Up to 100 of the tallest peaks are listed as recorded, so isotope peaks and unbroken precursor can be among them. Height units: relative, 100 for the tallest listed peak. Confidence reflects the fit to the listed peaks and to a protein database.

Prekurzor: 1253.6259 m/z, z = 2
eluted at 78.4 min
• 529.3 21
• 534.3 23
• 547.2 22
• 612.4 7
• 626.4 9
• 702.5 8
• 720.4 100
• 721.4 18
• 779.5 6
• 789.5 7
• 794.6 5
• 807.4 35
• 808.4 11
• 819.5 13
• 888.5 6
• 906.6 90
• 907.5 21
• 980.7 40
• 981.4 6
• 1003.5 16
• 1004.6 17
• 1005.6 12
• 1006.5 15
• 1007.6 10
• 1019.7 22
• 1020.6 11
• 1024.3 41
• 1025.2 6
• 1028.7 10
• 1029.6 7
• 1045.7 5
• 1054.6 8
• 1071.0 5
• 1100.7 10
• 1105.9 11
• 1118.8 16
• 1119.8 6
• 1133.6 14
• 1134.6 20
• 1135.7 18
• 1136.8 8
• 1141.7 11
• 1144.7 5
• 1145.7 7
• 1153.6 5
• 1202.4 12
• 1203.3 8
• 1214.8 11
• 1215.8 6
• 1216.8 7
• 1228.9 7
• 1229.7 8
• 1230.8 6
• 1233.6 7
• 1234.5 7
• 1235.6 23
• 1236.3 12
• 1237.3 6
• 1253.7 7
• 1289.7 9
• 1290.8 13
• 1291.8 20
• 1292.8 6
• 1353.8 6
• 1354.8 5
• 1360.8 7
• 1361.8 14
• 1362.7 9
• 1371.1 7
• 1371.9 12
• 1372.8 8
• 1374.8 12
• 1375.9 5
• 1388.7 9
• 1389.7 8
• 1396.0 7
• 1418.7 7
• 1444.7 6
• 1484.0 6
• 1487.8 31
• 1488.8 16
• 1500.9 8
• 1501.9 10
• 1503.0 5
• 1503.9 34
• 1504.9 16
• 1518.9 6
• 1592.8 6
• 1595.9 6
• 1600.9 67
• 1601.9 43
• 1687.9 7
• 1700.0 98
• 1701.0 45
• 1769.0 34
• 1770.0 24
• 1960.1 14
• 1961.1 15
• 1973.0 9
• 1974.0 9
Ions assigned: {"534.3": "y_6", "720.4": "y_7", "819.5": "y_8", "906.6": "y_9", "1019.7": "y_10", "1118.8": "y_11", "1374.8": "y_13", "1503.9": "y_14", "1700.0": "y_16", "1960.1": "y_18", "980.7": "y_18^2", "1024.3": "y_19^2", "1105.9": "y_20^2", "547.2": "b_5", "807.4": "b_7", "1003.5": "b_9", "1388.7": "b_12", "1487.8": "b_13", "1600.9": "b_14", "1687.9": "b_15", "1973.0": "b_17", "702.5": "y_7-H2O", "1100.7": "y_11-H2O", "529.3": "b_5-H2O", "626.4": "b_6-H2O", "789.5": "b_7-H2O", "1769.0": "b_16-H2O", "779.5": "a_7", "1360.8": "a_12", "721.4": "y_7 isotope", "808.4": "b_7 isotope", "907.5": "y_9 isotope", "1020.6": "y_10 isotope", "1119.8": "y_11 isotope", "1375.9": "y_13 isotope", "1389.7": "b_12 isotope", "1488.8": "b_13 isotope", "1504.9": "y_14 isotope", "1601.9": "b_14 isotope", "1701.0": "y_16 isotope", "1961.1": "y_18 isotope", "1974.0": "b_17 isotope"}
Top candidate: (-17.03)-QGQYSPYPVEQQVISVWAGTTGK
Confidence in the match: 0.90
Chemical formula: C114H168N28O36
Theoretical neutral mass: 2505.2176 Da
Backbone bonds with an ion: 12 of 22
Organism: Cutibacterium granulosum
Neutral mass: 2505.237 Da

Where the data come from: The sample was prepared from Cutibacterium granulosum DSM 20700. Enzyme: trypsin. Mass spectrometer Orbitrap Fusion Lumos, fragmentation CID. Fragment m/z values are accurate only to about 0.5.